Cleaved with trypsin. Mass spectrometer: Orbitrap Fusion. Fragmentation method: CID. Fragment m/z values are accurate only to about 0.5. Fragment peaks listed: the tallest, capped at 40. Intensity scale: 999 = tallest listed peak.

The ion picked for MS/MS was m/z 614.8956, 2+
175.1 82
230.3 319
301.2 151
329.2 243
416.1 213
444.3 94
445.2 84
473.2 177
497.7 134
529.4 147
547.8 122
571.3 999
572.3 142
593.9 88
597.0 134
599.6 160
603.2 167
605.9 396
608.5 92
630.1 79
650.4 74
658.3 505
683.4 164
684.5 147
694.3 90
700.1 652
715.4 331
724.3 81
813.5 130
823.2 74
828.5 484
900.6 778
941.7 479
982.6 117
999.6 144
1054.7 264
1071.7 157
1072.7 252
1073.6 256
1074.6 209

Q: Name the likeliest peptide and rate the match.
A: (tmt)-VSLEGLLLR
Conf.: confident, 99%
Also possible: none in contention

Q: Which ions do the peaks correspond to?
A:
175.1  y(1)
301.2  a(1)
329.2  b(1)
416.1  b(2)
529.4  b(3)
571.3  y(5)
572.3  y(5) isotope
605.9  precursor-H2O 2+
658.3  b(4)
683.4  y(6)-NH3
700.1  y(6)
715.4  b(5)
813.5  y(7)
828.5  b(6)
900.6  y(8)
941.7  b(7)
1054.7  b(8)